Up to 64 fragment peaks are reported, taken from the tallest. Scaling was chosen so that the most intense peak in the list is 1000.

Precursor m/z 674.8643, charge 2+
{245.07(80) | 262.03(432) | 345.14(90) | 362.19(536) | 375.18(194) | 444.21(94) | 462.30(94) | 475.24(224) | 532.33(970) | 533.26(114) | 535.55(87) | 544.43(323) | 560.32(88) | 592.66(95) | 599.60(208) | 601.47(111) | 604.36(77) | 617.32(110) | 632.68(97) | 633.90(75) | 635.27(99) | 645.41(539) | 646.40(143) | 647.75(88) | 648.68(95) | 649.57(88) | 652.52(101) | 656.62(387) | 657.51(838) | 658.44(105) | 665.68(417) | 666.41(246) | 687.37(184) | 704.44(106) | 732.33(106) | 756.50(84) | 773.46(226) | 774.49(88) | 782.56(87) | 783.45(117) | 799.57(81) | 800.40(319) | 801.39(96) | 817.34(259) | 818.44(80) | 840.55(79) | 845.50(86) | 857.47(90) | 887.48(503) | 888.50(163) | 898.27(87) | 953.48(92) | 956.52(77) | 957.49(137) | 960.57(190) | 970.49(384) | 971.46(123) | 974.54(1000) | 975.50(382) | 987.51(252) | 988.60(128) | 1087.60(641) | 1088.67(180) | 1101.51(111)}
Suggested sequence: FNLSNQLGINTK [secure, 99%]
Molecular formula: C59H97N17O19 | Calculated monoisotopic mass: 1347.7147 Da | Precursor mass error: -0.5 ppm | Explained intensity: 72% | Stretches of unproven order: T11-K12
Ions assigned: 974.54 -> y9+, 532.33 -> y5+, 1087.60 -> y10+, 645.41 -> y6+, 362.19 -> y3+, 887.48 -> y8+, 262.03 -> b2+, 665.68 -> p-H2O++, 970.49 -> b9-NH3+, 975.50 -> y9+ M+1, 544.43 -> y10++, 800.40 -> b7-NH3+, 817.34 -> b7+, 987.51 -> b9+, 773.46 -> y7+, 475.24 -> y4+, 375.18 -> b3+, 687.37 -> b6-NH3+, 1088.67 -> y10+ M+1, 888.50 -> y8+ M+1, 646.40 -> y6+ M+1, 957.49 -> y9-NH3+, 988.60 -> b9+ M+1, 971.46 -> b9-NH3+ M+1, 533.26 -> y5+ M+1, 601.47 -> y11++, 1101.51 -> b10+, 704.44 -> b6+, 801.39 -> b7-NH3+ M+1, 444.21 -> b4-H2O+, 462.30 -> b4+, 857.47 -> b8-NH3+, 345.14 -> y3-NH3+, 774.49 -> y7+ M+1, 245.07 -> b2-NH3+, 818.44 -> b7+ M+1, 956.52 -> y9-H2O+

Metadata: Digestion protease: trypsin. Instrument = LTQ Orbitrap Velos; fragmentation = CID. Low-resolution MS/MS; allow 0.5 m/z on fragment masses.